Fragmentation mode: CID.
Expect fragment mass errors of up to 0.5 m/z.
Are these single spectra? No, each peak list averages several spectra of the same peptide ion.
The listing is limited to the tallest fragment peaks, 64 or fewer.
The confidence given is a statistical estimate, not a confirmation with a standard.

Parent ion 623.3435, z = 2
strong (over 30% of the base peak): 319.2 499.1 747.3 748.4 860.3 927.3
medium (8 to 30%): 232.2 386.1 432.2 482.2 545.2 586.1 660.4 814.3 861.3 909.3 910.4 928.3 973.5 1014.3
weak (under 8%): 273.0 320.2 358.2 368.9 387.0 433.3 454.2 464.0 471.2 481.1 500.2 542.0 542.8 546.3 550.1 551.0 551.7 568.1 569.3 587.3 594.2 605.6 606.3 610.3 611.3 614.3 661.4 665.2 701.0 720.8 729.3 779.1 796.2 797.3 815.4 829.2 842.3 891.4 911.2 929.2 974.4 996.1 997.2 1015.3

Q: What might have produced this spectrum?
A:
1) SGQLLSDLLSGR (prob. 99%)

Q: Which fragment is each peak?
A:
y2 232.2
b3 273.0
y3 319.2
a4 358.2
b4 386.1
b4 iso1 387.0
y4 432.2
y4 iso1 433.3
a5 471.2
b5-H2O 481.1
b5-NH3 482.2
b5 499.1
b5 iso1 500.2
y5 545.2
y5 iso1 546.3
b6-H2O 568.1
b6-NH3 569.3
b6 586.1
y6 660.4
y6 iso1 661.4
y7-H2O 729.3
y7 747.3
y7 iso1 748.4
b8 814.3
b8 iso1 815.4
y8-H2O 842.3
y8 860.3
y8 iso1 861.3
b9-H2O 909.3
b9 927.3
b9 iso1 928.3
y9 973.5
y9 iso1 974.4
b10 1014.3
b10 iso1 1015.3